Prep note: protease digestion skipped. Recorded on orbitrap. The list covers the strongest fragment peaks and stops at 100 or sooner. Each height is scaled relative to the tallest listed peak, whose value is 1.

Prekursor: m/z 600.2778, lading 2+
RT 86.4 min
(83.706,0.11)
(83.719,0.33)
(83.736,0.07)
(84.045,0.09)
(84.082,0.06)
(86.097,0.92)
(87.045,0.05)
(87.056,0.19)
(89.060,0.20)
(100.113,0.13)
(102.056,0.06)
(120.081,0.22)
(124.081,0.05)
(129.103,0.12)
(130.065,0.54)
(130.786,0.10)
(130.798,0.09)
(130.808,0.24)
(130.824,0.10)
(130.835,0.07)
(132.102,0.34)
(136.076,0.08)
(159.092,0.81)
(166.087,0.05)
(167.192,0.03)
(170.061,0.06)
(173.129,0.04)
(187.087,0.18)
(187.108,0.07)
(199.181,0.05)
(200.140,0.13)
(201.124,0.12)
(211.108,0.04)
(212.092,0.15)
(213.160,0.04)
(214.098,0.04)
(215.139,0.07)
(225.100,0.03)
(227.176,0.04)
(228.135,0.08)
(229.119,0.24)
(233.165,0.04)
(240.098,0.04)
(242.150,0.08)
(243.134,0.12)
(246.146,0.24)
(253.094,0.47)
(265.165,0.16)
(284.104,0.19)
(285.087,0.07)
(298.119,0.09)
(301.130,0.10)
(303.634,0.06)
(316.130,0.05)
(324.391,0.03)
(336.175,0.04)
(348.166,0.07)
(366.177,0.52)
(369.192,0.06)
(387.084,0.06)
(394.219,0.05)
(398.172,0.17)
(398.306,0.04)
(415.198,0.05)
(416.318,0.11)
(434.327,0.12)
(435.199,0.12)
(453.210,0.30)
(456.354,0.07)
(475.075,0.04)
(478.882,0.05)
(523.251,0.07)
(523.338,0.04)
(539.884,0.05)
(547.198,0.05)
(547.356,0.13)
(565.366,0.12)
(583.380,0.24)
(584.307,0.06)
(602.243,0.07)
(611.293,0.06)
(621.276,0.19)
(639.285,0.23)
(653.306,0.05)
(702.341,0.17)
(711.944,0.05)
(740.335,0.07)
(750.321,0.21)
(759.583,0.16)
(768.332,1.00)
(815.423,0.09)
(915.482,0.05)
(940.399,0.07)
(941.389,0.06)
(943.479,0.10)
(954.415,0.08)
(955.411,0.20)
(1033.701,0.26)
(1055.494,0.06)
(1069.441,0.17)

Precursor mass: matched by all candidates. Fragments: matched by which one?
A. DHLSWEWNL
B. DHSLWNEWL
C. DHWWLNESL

Candidate A: DHLSWEWNL. Compare the matched b and y ions: 8 for A, 4 for B and 2 for C.

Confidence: 99%
Fragment matches: immonium E-H2O (84.045), immonium L/I (86.097), immonium N (87.056), immonium E (102.056), y(1) (132.102), immonium W (159.092), internal LS-CO (173.129), internal LS (201.124), a(2) (225.100), y(2)-H2O (228.135), y(2)-NH3 (229.119), y(2) (246.146), b(2) (253.094), internal WE-H2O (298.119), internal WN (301.130), internal WE (316.130), b(3)-H2O (348.166), b(3) (366.177), y(3)-NH3 (415.198), b(4)-H2O (435.199), b(4) (453.210), a(5) (611.293), b(5)-H2O (621.276), b(5) (639.285), a(6) (740.335), b(6)-H2O (750.321), b(6) (768.332), b(7) (954.415)